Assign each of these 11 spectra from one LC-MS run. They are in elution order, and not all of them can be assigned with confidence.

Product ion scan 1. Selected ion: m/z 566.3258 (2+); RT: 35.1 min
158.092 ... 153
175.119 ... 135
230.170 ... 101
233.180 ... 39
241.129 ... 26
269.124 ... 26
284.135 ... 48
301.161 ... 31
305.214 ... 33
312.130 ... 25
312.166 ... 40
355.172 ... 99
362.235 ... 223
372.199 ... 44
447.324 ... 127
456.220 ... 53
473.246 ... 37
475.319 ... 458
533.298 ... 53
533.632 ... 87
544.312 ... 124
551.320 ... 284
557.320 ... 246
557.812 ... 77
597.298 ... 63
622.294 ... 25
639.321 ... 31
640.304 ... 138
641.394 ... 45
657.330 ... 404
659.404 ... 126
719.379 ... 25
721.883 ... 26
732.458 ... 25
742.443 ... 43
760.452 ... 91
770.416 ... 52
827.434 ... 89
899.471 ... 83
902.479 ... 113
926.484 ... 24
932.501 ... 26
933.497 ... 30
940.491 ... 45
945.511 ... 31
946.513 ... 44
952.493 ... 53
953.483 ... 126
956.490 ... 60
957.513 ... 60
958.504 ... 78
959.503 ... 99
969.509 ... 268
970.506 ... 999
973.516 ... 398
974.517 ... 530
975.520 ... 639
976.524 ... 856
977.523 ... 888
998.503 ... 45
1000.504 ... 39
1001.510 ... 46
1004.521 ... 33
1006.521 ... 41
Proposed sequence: [+304.2071]-GLPSTAS[-18.0106]GR, 0.90
Marked peaks: 175.12 [y1+], 301.16 [y3+], 372.20 [y4+], 473.25 [y5+], 657.33 [y7+], 770.42 [y8+], 362.24 [b1+], 475.32 [b2+], 659.40 [b4+], 760.45 [b5+], 158.09 [y1-NH3+], 284.14 [y3-NH3+], 355.17 [y4-NH3+], 456.22 [y5-NH3+], 639.32 [y7-H2O+], 640.30 [y7-NH3+], 641.39 [b4-H2O+], 742.44 [b5-H2O+], 447.32 [a2+], 732.46 [a5+], 557.32 [precursor-H2O++], 557.81 [precursor-NH3++], 305.21 [whole tag]

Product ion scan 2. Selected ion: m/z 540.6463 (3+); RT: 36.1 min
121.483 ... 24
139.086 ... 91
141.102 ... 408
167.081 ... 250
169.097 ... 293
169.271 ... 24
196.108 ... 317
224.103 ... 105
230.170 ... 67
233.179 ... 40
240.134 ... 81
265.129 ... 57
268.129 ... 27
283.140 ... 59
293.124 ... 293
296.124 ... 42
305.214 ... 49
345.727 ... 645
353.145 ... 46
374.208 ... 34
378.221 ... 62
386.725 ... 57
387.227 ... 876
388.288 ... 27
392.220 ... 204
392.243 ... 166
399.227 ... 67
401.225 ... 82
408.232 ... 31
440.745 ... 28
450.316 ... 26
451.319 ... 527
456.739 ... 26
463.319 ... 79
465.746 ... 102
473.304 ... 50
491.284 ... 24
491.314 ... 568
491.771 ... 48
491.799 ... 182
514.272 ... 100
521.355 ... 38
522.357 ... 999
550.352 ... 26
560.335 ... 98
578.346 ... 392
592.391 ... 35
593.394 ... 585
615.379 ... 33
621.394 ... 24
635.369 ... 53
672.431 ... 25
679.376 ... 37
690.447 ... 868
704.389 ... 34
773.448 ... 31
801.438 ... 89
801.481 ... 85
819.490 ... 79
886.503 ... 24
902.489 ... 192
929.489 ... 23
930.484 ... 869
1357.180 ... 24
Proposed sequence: [+304.2071]-SVSGS[-18.0106]PEPAAK[+304.2071], 0.85
Marked peaks: 451.32 [y1+], 522.36 [y2+], 593.39 [y3+], 690.45 [y4+], 345.73 [y4++], 819.49 [y5+], 392.24 [b1+], 491.31 [b2+], 578.35 [b3+], 635.37 [b4+], 704.39 [b5+], 801.44 [b6+], 930.48 [b7+], 672.43 [y4-H2O+], 801.48 [y5-H2O+], 473.30 [b2-H2O+], 560.34 [b3-H2O+], 463.32 [a2+], 550.35 [a3+], 773.45 [a6+], 902.49 [a7+], 139.09 [int. S[-18.0106]P-CO], 141.10 [int. PA-CO], 167.08 [int. S[-18.0106]P], 169.10 [int. PA], 224.10 [int. GS[-18.0106]P], 240.13 [int. PAA], 296.12 [int. S[-18.0106]PE], 353.15 [int. GS[-18.0106]PE], 305.21 [whole tag]

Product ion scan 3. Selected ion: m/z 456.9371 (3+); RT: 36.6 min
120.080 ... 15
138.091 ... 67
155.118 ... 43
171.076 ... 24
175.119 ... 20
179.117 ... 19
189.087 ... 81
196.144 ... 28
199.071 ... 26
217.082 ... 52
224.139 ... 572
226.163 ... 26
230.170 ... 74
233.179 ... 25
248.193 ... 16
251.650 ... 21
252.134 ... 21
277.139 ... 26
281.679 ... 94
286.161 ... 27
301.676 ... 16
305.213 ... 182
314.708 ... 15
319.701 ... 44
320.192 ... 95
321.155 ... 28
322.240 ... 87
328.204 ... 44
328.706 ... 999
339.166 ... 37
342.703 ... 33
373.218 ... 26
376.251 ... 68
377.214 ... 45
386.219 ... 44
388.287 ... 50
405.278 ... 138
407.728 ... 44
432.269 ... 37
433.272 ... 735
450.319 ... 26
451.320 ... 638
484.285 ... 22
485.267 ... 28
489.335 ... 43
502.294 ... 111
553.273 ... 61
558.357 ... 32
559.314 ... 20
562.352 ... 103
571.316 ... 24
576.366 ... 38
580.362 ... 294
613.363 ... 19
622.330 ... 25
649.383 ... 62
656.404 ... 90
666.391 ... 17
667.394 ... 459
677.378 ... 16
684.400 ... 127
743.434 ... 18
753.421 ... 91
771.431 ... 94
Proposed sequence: [+304.2071]-QS[-18.0106]SLSEK[+304.2071], 0.90
Marked peaks: 451.32 [y1+], 226.16 [y1++], 580.36 [y2+], 667.39 [y3+], 433.27 [b1+], 502.29 [b2+], 562.35 [y2-H2O+], 281.68 [y2-H2O++], 649.38 [y3-H2O+], 484.29 [b2-H2O+], 485.27 [b2-NH3+], 571.32 [b3-H2O+], 684.40 [b4-H2O+], 771.43 [b5-H2O+], 405.28 [a1+], 189.09 [int. SE-CO], 199.07 [int. SE-H2O], 217.08 [int. SE], 305.21 [whole tag]

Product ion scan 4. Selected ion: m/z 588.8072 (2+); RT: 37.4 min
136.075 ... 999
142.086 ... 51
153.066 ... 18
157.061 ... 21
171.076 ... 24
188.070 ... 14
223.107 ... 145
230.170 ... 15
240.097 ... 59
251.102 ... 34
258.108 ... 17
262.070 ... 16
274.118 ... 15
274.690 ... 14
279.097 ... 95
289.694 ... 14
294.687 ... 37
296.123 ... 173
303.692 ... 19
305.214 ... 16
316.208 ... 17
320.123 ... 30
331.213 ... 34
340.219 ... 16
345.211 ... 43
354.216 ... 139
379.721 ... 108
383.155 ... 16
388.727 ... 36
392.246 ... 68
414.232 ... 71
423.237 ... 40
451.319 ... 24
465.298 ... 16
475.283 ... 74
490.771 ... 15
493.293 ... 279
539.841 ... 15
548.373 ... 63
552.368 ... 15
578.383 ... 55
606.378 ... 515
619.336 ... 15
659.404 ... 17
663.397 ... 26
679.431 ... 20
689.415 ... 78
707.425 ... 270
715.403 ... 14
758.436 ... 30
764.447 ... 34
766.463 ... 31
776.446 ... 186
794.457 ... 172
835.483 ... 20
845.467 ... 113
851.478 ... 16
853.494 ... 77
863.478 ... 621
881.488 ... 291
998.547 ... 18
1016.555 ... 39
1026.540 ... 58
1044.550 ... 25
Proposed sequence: [+304.2071]-STLTSSYN, 0.99
Marked peaks: 296.12 [y2+], 383.16 [y3+], 392.25 [b1+], 493.29 [b2+], 606.38 [b3+], 707.43 [b4+], 794.46 [b5+], 881.49 [b6+], 1044.55 [b7+], 279.10 [y2-NH3+], 475.28 [b2-H2O+], 689.42 [b4-H2O+], 776.45 [b5-H2O+], 863.48 [b6-H2O+], 1026.54 [b7-H2O+], 465.30 [a2+], 578.38 [a3+], 679.43 [a4+], 766.46 [a5+], 853.49 [a6+], 1016.56 [a7+], 223.11 [int. SY-CO], 251.10 [int. SY], 136.08 [imm Y], 305.21 [whole tag]

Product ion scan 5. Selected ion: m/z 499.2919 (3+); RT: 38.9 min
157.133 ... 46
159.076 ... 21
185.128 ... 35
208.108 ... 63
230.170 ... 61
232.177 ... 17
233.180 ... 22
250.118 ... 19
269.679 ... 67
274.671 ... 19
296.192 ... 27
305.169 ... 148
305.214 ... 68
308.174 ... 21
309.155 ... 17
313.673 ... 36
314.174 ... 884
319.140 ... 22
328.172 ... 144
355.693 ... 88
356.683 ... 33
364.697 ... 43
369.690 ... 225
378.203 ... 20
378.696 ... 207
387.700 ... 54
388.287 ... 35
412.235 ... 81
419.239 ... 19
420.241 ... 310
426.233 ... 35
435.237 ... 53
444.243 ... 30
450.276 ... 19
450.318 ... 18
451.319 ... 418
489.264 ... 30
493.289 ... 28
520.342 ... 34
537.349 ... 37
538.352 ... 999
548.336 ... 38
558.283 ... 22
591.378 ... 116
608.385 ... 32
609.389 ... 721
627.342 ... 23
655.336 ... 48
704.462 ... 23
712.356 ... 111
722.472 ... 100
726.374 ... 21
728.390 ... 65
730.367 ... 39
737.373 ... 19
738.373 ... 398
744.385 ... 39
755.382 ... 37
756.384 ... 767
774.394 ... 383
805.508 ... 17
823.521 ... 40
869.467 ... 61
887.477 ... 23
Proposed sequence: [+304.2071]-DS[-18.0106]SPTLASK[+304.2071], 0.55; [+304.2071]-DSS[-18.0106]PTLASK[+304.2071], 0.35
The site of the modification is ambiguous.
Marked peaks for the leading candidate: 451.32 [y1+], 538.35 [y2+], 269.68 [y2++], 609.39 [y3+], 722.47 [y4+], 823.52 [y5+], 420.24 [b1+], 489.26 [b2+], 774.39 [b5+], 887.48 [b6+], 520.34 [y2-H2O+], 591.38 [y3-H2O+], 296.19 [y3-H2O++], 704.46 [y4-H2O+], 805.51 [y5-H2O+], 558.28 [b3-H2O+], 655.34 [b4-H2O+], 756.38 [b5-H2O+], 869.47 [b6-H2O+], 493.29 [precursor-H2O+++], 157.13 [int. LA-CO], 159.08 [int. AS], 185.13 [int. LA], 305.21 [whole tag]

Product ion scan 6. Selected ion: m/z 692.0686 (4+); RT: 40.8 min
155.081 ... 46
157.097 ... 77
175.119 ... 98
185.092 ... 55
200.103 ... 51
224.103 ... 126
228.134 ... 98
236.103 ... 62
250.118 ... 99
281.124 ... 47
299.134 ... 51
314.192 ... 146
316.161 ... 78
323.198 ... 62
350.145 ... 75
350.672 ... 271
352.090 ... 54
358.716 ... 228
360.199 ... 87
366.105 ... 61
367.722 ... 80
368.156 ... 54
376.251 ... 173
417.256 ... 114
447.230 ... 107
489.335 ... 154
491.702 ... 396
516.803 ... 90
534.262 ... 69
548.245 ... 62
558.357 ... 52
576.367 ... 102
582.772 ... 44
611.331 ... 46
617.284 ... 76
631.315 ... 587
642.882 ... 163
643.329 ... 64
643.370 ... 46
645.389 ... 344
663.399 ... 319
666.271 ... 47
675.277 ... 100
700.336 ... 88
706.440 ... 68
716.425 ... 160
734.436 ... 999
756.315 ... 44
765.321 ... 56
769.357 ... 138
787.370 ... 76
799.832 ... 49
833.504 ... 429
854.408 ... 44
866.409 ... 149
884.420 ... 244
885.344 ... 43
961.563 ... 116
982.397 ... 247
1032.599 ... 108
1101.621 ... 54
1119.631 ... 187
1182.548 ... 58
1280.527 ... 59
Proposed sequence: [+304.2071]-ALSSAVQASPTS[+79.9663]PGGSPSS[+79.9663]PSSGQR at M+1, 0.90
Marked peaks: 175.12 [y1+], 360.20 [y3+], 447.23 [y4+], 534.26 [y5+], 631.32 [y6+], 316.16 [y6++], 885.34 [y8+], 982.40 [y9+], 491.70 [y9++], 1280.53 [y13+], 376.25 [b1+], 489.34 [b2+], 576.37 [b3+], 663.40 [b4+], 734.44 [b5+], 833.50 [b6+], 961.56 [b7+], 1032.60 [b8+], 1119.63 [b9+], 700.34 [y7-H3PO4+], 350.67 [y7-H3PO4++], 787.37 [y8-H3PO4+], 884.42 [y9-H3PO4+], 1182.55 [y13-H3PO4+], 675.28 [y14-H3PO4++], 558.36 [b3-H2O+], 645.39 [b4-H2O+], 716.43 [b5-H2O+], 1101.62 [b9-H2O+], 706.44 [a5+], 155.08 [int. PG], 157.10 [int. SP-CO], 185.09 [int. SP], 200.10 [int. QA], 228.13 [int. VQ], 299.13 [int. PGGS], 352.09 [int. PSS[+79.9663]], 366.11 [int. PTS[+79.9663]]

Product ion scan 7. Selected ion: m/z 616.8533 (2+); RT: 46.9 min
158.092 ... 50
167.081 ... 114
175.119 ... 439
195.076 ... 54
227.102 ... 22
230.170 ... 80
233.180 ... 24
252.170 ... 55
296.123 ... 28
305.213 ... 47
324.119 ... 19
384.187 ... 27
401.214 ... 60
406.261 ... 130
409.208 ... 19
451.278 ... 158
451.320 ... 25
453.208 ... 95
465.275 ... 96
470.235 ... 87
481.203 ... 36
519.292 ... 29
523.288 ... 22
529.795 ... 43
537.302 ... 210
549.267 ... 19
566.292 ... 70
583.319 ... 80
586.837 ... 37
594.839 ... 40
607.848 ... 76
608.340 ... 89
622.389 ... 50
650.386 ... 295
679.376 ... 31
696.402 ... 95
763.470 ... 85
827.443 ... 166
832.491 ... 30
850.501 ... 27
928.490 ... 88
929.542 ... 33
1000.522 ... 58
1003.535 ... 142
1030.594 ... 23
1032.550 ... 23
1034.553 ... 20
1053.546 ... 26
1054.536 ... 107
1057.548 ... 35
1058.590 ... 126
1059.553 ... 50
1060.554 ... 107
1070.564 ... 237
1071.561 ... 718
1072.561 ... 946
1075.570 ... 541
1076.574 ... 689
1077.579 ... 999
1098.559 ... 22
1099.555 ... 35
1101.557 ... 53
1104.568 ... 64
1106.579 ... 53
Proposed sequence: [+304.2071]-TMIIS[-18.0106]PER, 0.90
Marked peaks: 175.12 [y1+], 401.21 [y3+], 470.24 [y4+], 583.32 [y5+], 696.40 [y6+], 827.44 [y7+], 406.26 [b1+], 537.30 [b2+], 650.39 [b3+], 763.47 [b4+], 832.49 [b5+], 929.54 [b6+], 1058.59 [b7+], 158.09 [y1-NH3+], 384.19 [y3-NH3+], 453.21 [y4-NH3+], 566.29 [y5-NH3+], 679.38 [y6-NH3+], 519.29 [b2-H2O+], 622.39 [a3+], 1030.59 [a7+], 607.85 [precursor-H2O++], 608.34 [precursor-NH3++], 296.12 [int. S[-18.0106]PE], 409.21 [int. IS[-18.0106]PE], 305.21 [whole tag]

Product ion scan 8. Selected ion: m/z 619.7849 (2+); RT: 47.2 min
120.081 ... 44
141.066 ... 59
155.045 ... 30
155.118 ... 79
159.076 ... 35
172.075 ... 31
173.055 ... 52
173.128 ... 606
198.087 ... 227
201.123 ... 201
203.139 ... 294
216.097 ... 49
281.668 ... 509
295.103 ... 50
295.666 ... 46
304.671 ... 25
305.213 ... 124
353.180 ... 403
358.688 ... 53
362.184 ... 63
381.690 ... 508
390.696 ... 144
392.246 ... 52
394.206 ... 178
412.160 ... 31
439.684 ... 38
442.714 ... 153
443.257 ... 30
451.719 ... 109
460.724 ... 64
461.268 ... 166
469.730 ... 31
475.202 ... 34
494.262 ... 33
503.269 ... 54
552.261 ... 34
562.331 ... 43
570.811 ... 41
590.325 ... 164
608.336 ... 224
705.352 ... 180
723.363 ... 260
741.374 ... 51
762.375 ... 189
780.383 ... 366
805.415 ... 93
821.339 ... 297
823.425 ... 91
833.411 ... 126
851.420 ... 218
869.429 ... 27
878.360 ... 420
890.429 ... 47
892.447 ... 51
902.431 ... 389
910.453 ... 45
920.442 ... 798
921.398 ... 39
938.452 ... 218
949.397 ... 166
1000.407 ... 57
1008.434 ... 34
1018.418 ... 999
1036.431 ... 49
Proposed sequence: [+304.2071]-SS[+79.9663]FDGASLA, 0.98
Marked peaks: 203.14 [y2+], 392.25 [b1+], 821.34 [b4+], 878.36 [b5+], 949.40 [b6+], 1036.43 [b7+], 461.27 [b2-H3PO4+], 608.34 [b3-H3PO4+], 723.36 [b4-H3PO4+], 780.38 [b5-H3PO4+], 851.42 [b6-H3PO4+], 938.45 [b7-H3PO4+], 1018.42 [b7-H2O+], 921.40 [a6+], 1008.43 [a7+], 198.09 [int. GAS-H2O], 216.10 [int. GAS], 120.08 [imm F], 305.21 [whole tag]

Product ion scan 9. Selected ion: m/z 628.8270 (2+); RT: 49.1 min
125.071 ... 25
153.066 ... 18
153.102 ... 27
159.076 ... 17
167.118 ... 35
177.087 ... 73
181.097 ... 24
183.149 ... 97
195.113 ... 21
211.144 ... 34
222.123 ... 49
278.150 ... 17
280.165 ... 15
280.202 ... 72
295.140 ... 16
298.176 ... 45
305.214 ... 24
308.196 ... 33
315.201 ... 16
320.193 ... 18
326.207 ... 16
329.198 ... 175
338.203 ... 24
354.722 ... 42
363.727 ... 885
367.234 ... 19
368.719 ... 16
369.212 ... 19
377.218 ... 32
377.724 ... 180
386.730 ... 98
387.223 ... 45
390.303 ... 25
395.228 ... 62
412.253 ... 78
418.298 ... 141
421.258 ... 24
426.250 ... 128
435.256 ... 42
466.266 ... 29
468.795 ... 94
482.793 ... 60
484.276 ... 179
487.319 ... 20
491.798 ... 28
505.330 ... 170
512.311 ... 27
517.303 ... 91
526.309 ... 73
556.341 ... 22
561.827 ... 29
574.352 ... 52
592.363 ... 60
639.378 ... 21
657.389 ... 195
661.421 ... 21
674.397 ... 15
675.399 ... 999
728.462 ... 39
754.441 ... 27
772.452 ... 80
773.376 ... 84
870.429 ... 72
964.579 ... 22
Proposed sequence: [+304.2071]-LSST[+79.9663]PPLSA, 0.95
Marked peaks: 177.09 [y2+], 387.22 [y4+], 484.28 [y5+], 418.30 [b1+], 505.33 [b2+], 592.36 [b3+], 773.38 [b4+], 870.43 [b5+], 159.08 [y2-H2O+], 369.21 [y4-H2O+], 466.27 [y5-H2O+], 487.32 [b2-H2O+], 574.35 [b3-H2O+], 675.40 [b4-H3PO4+], 772.45 [b5-H3PO4+], 390.30 [a1+], 280.17 [int. PLS-H2O], 298.18 [int. PLS], 308.20 [int. PPL], 395.23 [int. PPLS], 305.21 [whole tag]

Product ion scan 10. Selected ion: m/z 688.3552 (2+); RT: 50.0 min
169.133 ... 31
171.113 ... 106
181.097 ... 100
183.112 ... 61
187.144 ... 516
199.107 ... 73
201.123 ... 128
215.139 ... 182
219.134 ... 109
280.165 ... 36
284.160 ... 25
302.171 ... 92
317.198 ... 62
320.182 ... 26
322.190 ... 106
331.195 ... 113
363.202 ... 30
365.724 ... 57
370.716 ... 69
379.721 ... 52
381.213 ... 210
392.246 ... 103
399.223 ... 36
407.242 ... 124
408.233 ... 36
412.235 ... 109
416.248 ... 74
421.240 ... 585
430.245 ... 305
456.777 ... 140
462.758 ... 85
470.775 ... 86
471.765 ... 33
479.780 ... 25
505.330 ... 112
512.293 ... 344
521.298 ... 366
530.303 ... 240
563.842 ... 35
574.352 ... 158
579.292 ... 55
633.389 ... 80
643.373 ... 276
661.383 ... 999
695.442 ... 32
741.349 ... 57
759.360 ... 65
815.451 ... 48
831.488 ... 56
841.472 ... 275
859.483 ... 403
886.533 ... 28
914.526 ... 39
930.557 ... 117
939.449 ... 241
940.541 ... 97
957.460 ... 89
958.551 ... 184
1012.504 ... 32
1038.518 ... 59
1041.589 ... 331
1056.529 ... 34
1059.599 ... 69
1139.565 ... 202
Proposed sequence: [+304.2071]-SLS[+79.9663]SPTVTLS, 0.80; [+304.2071]-SLSS[+79.9663]PTVTLS, 0.20
The site of the modification is ambiguous.
Marked peaks for the leading candidate: 219.13 [y2+], 320.18 [y3+], 392.25 [b1+], 505.33 [b2+], 759.36 [b4+], 957.46 [b6+], 1056.53 [b7+], 201.12 [y2-H2O+], 302.17 [y3-H2O+], 574.35 [b3-H3PO4+], 661.38 [b4-H3PO4+], 741.35 [b4-H2O+], 859.48 [b6-H3PO4+], 939.45 [b6-H2O+], 958.55 [b7-H3PO4+], 1038.52 [b7-H2O+], 1059.60 [b8-H3PO4+], 1139.57 [b8-H2O+], 399.22 [int. PTVT]

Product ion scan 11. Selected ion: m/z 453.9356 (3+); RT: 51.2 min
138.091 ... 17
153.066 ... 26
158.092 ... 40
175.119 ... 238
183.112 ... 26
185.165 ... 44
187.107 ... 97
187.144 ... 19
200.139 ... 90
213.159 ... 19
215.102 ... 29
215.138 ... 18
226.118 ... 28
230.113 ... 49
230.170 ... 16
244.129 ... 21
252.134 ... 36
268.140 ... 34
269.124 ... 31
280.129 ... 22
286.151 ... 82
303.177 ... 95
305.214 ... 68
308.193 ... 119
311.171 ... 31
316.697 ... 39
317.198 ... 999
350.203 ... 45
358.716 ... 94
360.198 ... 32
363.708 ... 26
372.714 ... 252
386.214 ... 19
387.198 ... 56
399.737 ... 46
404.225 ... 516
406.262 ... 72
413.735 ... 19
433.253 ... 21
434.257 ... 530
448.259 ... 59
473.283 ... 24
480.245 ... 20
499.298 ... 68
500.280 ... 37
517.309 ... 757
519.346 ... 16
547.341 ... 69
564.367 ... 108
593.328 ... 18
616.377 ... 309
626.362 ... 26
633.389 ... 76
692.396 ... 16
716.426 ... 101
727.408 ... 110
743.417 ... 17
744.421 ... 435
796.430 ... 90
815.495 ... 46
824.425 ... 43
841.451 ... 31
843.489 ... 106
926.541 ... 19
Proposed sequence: [+304.2071]-ELS[-18.0106]QVLTQR, 0.85
Marked peaks: 175.12 [y1+], 303.18 [y2+], 404.23 [y3+], 517.31 [y4+], 616.38 [y5+], 926.54 [y8+], 434.26 [b1+], 547.34 [b2+], 744.42 [b4+], 843.49 [b5+], 158.09 [y1-NH3+], 286.15 [y2-NH3+], 386.21 [y3-H2O+], 387.20 [y3-NH3+], 499.30 [y4-H2O+], 500.28 [y4-NH3+], 796.43 [y7-NH3+], 406.26 [a1+], 519.35 [a2+], 716.43 [a4+], 815.50 [a5+], 448.26 [precursor-NH3+++], 183.11 [int. LS[-18.0106]], 185.17 [int. VL-CO], 187.14 [int. LT-CO], 213.16 [int. VL], 215.14 [int. LT], 230.11 [int. TQ], 311.17 [int. LS[-18.0106]Q], 305.21 [whole tag]

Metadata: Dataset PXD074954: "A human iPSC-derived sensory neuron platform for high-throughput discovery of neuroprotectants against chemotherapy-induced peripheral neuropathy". Sample organism: Homo sapiens. Conditions of this sample: run type: fraction series; extract: Fe-NTA phosphopeptide enrichment; fraction: 16. The peptides result from digestion with trypsin. Which instrument and fragmentation? Orbitrap Ascend and HCD.